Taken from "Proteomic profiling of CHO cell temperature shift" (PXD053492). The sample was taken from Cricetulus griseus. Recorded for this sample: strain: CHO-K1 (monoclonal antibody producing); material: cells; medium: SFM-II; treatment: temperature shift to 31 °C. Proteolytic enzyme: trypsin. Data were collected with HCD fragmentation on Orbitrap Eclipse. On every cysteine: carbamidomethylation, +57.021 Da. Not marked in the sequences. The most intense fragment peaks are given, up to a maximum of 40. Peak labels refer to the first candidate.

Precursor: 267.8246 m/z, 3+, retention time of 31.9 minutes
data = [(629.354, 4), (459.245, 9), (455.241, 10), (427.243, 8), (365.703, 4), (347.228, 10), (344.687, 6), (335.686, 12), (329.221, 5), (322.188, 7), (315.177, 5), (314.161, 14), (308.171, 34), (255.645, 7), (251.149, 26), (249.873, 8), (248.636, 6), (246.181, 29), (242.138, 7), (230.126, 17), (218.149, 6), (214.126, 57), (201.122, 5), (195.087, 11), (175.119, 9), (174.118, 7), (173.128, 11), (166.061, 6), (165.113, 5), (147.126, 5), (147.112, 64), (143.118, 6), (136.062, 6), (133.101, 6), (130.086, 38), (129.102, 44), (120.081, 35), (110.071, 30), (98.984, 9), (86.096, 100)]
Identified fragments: 86.096 L/I immonium | 147.112 y1 | 129.102 y1-H2O | 130.086 y1-NH3 | 120.081 F immonium | 308.171 b3 | 110.071 H immonium | 246.181 y2 | 251.149 b2 | 335.686 y6-H2O 2+ | 173.128 int(TV-CO) | 195.087 int(HG) | 455.241 b4 | 347.228 y3 | 427.243 a4 | 174.118 y3 2+ | 165.113 y3-H2O 2+ | 329.221 y3-H2O | 201.122 int(TV)
Match: IHGFTVK [0.99]
Formula: C38H60N10O9
Calculated monoisotopic mass: 800.4545 Da
Mass error: -3.1 ppm
Intensity explained: 70%
Backbone bonds with an ion: 5 of 6
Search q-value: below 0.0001
Neutral mass: 800.452 Da
Order not fixed by the main ion series: I1-H2